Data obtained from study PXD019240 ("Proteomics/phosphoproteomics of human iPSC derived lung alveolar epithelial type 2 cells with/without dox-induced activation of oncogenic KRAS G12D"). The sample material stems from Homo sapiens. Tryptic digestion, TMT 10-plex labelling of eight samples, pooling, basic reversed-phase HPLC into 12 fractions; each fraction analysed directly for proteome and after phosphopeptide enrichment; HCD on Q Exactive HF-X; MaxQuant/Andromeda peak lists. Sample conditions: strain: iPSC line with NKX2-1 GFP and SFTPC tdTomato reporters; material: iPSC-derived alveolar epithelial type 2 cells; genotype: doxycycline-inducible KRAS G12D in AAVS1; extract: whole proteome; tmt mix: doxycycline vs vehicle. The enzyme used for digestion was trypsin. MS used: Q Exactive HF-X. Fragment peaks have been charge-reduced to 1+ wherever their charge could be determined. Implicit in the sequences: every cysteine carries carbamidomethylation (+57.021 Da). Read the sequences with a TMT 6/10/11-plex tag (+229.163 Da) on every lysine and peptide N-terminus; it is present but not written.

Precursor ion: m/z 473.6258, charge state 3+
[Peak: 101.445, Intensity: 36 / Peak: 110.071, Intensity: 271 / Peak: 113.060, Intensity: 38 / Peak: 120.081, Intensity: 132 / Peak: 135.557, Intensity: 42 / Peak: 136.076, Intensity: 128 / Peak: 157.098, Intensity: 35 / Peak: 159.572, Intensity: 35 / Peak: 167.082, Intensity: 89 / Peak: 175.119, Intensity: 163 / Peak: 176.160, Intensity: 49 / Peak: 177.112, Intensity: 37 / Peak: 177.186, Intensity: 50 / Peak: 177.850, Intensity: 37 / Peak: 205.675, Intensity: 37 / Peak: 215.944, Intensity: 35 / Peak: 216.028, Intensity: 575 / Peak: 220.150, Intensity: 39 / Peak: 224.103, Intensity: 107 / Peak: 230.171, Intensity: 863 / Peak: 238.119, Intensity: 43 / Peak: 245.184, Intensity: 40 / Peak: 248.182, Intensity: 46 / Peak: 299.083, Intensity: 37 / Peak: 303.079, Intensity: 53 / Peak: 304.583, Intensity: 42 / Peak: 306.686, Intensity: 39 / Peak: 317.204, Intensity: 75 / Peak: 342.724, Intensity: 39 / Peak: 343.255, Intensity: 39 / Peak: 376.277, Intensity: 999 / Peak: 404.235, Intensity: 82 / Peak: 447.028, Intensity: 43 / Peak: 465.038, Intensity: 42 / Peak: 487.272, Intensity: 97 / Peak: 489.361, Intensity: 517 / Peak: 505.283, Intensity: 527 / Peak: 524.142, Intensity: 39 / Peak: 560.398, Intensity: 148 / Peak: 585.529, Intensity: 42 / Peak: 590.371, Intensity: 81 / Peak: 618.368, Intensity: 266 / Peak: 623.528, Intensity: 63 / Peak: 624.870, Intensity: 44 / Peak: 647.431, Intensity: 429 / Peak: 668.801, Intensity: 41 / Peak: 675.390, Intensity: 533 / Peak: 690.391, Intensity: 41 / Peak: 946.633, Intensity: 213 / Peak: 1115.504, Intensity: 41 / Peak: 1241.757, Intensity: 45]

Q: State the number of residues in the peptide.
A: It has 10 residues.

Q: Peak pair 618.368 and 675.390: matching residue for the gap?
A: The spacing of 57.022 matches glycine (G), whose residue mass is 57.021.

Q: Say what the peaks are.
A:
- y1 +K, 376.277
- y2 +L, 489.361
- y2^2, 245.184
- y3 +A, 560.398
- y4 +S, 647.431
- b1 +S, 317.204
- b2 +S, 404.235
- b3 +T, 505.283
- b4 +L, 618.368
- b5 +G, 675.390
- b3-H2O, 487.272
- a4, 590.371
- whole tag, 230.171

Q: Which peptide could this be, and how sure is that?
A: SSTLGPSALK - secure

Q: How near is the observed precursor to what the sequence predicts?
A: Calculated m/z 473.6255 implies an error of +0.7 ppm.

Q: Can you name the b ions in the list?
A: b1, b2, b3, b4 and b5.

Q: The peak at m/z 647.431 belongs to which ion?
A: At m/z 647.431: y4, corresponding to the last 4 residues (SALK), charge 1+.